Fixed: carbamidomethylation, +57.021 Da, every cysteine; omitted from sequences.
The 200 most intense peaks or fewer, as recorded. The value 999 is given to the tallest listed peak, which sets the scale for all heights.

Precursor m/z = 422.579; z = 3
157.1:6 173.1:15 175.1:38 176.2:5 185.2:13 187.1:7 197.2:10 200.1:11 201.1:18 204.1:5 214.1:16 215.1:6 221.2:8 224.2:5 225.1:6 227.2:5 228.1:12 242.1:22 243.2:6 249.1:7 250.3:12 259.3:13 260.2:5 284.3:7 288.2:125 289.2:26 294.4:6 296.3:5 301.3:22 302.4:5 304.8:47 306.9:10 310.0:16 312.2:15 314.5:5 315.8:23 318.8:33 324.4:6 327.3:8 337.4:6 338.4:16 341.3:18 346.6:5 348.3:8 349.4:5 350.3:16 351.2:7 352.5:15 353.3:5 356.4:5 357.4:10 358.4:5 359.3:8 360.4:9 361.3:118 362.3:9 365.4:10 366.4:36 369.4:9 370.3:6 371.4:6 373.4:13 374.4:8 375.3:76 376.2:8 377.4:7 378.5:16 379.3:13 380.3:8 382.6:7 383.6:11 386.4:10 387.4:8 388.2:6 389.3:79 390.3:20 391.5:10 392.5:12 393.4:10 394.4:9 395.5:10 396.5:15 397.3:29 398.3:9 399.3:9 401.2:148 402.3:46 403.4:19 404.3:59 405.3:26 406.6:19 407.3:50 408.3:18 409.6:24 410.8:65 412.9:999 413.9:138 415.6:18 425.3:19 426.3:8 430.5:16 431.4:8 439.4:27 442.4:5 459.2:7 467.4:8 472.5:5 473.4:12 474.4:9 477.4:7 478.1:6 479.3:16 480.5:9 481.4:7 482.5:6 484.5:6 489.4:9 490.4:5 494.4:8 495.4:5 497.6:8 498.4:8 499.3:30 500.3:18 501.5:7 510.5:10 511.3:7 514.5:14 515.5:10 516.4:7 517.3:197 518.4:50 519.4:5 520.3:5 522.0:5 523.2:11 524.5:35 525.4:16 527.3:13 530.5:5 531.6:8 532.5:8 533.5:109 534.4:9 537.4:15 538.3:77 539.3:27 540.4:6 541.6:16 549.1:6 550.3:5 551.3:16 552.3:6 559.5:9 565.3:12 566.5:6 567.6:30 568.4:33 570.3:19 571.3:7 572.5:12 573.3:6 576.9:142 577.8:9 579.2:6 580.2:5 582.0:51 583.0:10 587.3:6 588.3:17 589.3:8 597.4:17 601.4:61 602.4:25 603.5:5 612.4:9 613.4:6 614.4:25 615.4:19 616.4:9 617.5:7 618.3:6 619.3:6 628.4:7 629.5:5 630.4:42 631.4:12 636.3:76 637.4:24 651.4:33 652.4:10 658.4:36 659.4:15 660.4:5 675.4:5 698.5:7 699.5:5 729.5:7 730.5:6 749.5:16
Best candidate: LSAHQVLQTLR (confident)
Modifications: none | Elemental formula: C55H96N18O16 | Calculated mass: 1264.7252 Da | Matched intensity: 23% | Backbone bonds with an ion: 7 of 10
Fragment ions: 175.1 y1; 288.2 y2; 389.3 y3; 517.3 y4; 630.4 y5; 315.8 y5^2; 533.5 y9^2; 576.9 y10^2; 636.3 b6; 318.8 b6^2; 375.3 b7^2; 439.4 b8^2; 499.3 y4-H2O; 390.3 y3 13C; 518.4 y4 13C; 631.4 y5 13C; 637.4 b6 13C

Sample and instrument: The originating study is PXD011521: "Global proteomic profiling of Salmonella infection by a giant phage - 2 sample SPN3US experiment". Cells pelleted and boiled in SDS buffer; SDS-PAGE with six gel slices per lane; TCEP reduction, iodoacetamide alkylation, trypsin digestion; label-free HPLC-ESI-MS/MS on an LTQ Orbitrap Velos Pro. Proteins were digested with trypsin. Which instrument? LTQ Orbitrap Velos. Fragment masses are of low resolution, good to about 0.5 m/z.